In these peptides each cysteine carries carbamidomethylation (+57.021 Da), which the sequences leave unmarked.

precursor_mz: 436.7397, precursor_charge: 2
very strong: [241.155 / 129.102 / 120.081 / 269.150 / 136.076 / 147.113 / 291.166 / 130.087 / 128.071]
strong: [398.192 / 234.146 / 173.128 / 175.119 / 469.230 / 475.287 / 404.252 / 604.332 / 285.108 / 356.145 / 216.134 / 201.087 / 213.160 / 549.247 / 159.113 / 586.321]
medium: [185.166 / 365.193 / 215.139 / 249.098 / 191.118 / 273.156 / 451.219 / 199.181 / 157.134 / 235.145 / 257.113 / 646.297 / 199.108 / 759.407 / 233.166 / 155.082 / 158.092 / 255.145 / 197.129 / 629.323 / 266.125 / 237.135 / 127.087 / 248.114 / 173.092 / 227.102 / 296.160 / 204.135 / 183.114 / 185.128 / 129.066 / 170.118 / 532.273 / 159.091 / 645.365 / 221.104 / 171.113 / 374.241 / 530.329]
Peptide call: [Delta:H(2)C(2)]-IEEALGSK - probable
Bond coverage: 6 of 7
Protein: Enolase (eno, B4EUF7)
Neutral mass: 871.465 Da
Residues whose order the peaks leave open: I1-E2
Explained peaks: y1-H2O at 129.10 | y1-NH3 at 130.09 | y1 at 147.11 | int. AL-CO at 157.13 | int. LG at 171.11 | int. EA-CO at 173.09 | int. AL at 185.13 | int. EA at 201.09 | y2-H2O at 216.13 | y2 at 234.15 | a2 at 241.16 | b2 at 269.15 | y3-H2O at 273.16 | y3 at 291.17 | b3 at 398.19 | y4 at 404.25 | b4-H2O at 451.22 | b4 at 469.23 | y5 at 475.29 | y6-H2O at 586.32 | y6 at 604.33

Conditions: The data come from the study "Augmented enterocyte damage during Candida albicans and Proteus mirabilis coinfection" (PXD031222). Species listed for the study: Candida albicans and Proteus mirabilis HI4320. Digestion protease: trypsin. Instrument of acquisition: Q Exactive HF.